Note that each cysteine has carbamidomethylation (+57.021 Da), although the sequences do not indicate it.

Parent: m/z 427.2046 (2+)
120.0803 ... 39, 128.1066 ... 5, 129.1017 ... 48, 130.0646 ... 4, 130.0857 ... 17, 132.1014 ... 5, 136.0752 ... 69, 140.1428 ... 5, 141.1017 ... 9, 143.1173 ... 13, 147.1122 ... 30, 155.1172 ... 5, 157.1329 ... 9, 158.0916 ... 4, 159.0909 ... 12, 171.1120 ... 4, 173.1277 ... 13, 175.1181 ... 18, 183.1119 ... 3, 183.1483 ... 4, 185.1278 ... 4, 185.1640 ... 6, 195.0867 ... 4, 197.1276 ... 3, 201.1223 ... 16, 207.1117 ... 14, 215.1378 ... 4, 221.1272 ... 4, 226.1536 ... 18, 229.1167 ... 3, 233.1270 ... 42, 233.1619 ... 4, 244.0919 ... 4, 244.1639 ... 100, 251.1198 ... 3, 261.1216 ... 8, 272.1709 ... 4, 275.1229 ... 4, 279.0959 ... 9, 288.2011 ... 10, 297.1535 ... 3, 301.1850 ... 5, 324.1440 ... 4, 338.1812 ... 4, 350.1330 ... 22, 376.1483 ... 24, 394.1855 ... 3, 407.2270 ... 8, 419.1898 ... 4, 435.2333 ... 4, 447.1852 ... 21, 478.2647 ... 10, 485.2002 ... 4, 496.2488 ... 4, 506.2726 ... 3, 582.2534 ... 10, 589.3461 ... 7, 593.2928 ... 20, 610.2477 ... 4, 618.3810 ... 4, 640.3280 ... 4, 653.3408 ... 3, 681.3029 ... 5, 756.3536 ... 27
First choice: PYDAYPK - 99%
Mods: none
Molecular formula: C41H56N8O12
Bonds covered: 6 of 6
Source protein: Titin (Ttn, A2ASS6)
Residues: 14811-14817
Organism: Mus musculus
Observed mass: 852.395 Da
Specificity: one end was not made by the enzyme
Order taken from the database: none
Peak assignments: {"129.1017": "y1-H2O", "130.0857": "y1-NH3", "136.0752": "imm. Y", "147.1122": "y1", "226.1536": "y2-H2O", "233.1270": "a2", "244.1639": "y2", "261.1216": "b2", "279.0959": "int. YD", "350.1330": "int. YDA", "376.1483": "b3", "407.2270": "y3", "419.1898": "a4", "447.1852": "b4", "478.2647": "y4", "582.2534": "a5", "593.2928": "y5", "610.2477": "b5", "756.3536": "y6"}

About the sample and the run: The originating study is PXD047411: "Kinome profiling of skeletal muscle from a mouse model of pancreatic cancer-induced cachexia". Organism of origin: Mus musculus. Conditions of this sample: strain: C57BL/6J; material: quadriceps muscle; extract: multiplexed kinase inhibitor bead enrichment. enzyme=trypsin. Fragment spectra were generated by HCD and measured on Q Exactive HF.